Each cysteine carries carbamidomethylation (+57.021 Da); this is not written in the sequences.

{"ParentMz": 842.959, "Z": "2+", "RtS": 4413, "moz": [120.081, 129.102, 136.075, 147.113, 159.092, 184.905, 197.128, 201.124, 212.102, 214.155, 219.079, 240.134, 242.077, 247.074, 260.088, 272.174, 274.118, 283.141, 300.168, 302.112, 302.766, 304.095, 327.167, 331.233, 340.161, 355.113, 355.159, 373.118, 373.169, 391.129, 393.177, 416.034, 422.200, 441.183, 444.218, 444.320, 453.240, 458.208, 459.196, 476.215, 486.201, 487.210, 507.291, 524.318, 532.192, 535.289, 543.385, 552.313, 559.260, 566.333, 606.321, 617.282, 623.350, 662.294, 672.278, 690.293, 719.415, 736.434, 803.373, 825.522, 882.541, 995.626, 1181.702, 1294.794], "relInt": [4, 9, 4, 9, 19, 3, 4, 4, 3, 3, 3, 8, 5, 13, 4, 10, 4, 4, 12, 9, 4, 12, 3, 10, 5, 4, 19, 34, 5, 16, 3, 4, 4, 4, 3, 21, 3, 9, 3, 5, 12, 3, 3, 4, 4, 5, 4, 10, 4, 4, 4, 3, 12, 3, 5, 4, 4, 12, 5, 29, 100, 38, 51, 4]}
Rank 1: MDGSIWLGPNAVLALK (very strong)
PTMs: none | Elemental formula: C77H125N19O21S | Monoisotopic mass: 1683.9018 Da | Matched intensity: 73% | Source protein: L-2-hydroxyglutarate dehydrogenase, mitochondrial (L2HGDH, Q9VJ28) | Measured neutral mass: 1683.903 Da
Annotated peaks: {"882.541": "y(9)", "1181.702": "y(11)", "995.626": "y(10)", "373.118": "b(4)-H2O", "825.522": "y(8)", "444.320": "y(4)", "159.092": "imm(W)", "391.129": "b(4)", "247.074": "b(2)", "486.201": "b(5)-H2O", "304.095": "b(3)", "300.168": "int. IW", "272.174": "int. IW-CO", "331.233": "y(3)", "147.113": "y(1)", "129.102": "y(1)-H2O", "242.077": "int. DGS-H2O", "373.169": "int. DGSI", "340.161": "int. GPNA", "672.278": "b(6)-H2O", "803.373": "b(7)", "690.293": "b(6)", "1294.794": "y(12)", "260.088": "int. DGS", "283.141": "int. PNA", "566.333": "int. PNAVLA", "543.385": "y(5)", "201.124": "int. SI", "662.294": "a(6)", "212.102": "int. PN", "219.079": "a(2)"}

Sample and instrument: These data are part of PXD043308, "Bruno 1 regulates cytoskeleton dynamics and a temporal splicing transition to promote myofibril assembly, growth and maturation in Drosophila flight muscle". Source organism: Drosophila melanogaster. Sample details: material: flight muscle. The digest was prepared with trypsin. The fragmentation method was HCD, and the measurements were made on Q Exactive HF.